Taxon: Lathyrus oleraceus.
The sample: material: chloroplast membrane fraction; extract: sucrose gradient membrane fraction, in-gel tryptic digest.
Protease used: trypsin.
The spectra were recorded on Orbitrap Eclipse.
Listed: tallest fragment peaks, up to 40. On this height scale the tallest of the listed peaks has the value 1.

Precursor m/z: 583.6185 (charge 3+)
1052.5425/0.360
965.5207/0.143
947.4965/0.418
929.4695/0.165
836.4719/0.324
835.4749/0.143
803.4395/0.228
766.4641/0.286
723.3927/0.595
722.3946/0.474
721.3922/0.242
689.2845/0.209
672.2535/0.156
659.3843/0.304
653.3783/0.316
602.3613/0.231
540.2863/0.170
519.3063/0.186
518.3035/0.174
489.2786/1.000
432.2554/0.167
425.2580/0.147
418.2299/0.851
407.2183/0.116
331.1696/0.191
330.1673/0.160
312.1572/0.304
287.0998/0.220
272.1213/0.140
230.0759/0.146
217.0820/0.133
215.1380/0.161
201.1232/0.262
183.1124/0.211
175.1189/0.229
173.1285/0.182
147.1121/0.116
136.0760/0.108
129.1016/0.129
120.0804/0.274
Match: SSDNDAVLGSGSGLGGSLR
How sure: good
Other possibilities: none
Modifications: none
Share of listed intensity explained: 30%
Backbone bonds with an ion: 8 of 18
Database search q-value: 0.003
Organism: Pisum sativum
Order taken from the database: S1-V7, G9-S10, G11-S12, G16-L18
Assigned peaks:
489.2786 → y5
947.4965 → y11
659.3843 → y7
602.3613 → y6
175.1189 → y1
803.4395 → y9
689.2845 → b7
432.2554 → y4
929.4695 → y11-H2O
672.2535 → b7-NH3